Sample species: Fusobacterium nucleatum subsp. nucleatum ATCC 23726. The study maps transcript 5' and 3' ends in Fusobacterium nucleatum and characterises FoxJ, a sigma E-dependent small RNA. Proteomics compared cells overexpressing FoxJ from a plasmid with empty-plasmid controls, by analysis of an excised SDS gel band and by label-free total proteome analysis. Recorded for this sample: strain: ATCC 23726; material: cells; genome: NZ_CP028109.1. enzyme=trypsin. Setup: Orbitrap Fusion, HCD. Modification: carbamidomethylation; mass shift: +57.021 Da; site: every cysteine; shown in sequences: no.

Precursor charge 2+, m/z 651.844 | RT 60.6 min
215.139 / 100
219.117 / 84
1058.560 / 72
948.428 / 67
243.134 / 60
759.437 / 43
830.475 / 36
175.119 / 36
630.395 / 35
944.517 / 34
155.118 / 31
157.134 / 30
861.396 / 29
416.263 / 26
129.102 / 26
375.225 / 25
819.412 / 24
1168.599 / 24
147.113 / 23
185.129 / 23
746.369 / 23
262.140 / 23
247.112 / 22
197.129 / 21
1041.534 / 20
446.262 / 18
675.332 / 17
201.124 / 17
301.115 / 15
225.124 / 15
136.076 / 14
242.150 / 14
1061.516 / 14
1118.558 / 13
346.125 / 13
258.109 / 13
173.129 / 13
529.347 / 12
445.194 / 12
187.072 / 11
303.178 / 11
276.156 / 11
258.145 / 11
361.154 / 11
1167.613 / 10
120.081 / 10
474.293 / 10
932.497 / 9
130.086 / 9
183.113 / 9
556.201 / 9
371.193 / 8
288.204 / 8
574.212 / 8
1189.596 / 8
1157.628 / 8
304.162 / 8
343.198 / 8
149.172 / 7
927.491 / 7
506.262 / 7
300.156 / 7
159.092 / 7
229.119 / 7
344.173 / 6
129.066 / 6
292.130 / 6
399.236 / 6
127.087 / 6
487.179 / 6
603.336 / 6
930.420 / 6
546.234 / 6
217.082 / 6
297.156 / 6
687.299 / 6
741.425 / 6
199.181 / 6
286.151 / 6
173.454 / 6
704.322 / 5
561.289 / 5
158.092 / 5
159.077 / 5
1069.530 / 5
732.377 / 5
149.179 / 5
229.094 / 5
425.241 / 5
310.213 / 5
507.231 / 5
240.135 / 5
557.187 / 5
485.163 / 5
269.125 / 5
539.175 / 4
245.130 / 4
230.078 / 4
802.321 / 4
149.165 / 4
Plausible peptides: {"IAGEISEEVVEK": 0.99}
Monoisotopic mass: 1301.6715 Da
Share of listed intensity explained: 17%
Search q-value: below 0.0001
From protein: ATP synthase gamma chain (atpG, Q8RGE1)
Protein positions: 147-158
Species: Fusobacterium nucleatum
Measured neutral mass: 1301.673 Da
Residues the ladder does not order: none
What each peak is: 129.102 -> y1-H2O; 130.086 -> y1-NH3; 147.113 -> y1; 157.134 -> a2; 185.129 -> b2; 242.150 -> b3; 258.145 -> y2-H2O; 276.156 -> y2; 343.198 -> a4; 371.193 -> b4; 375.225 -> y3; 474.293 -> y4; 603.336 -> y5; 732.377 -> y6; 819.412 -> y7; 932.497 -> y8; 1118.558 -> y10; 1189.596 -> y11
Looks chimeric with: M[Oxidation]VNNAETILQR (2+), giving 175.119 -> y1; 247.112 -> b2; 303.178 -> y2; 361.154 -> b3; 416.263 -> y3; 529.347 -> y4; 546.234 -> b5; 630.395 -> y5; 759.437 -> y6; 830.475 -> y7; 944.517 -> y8; 1058.560 -> y9; 1157.628 -> y10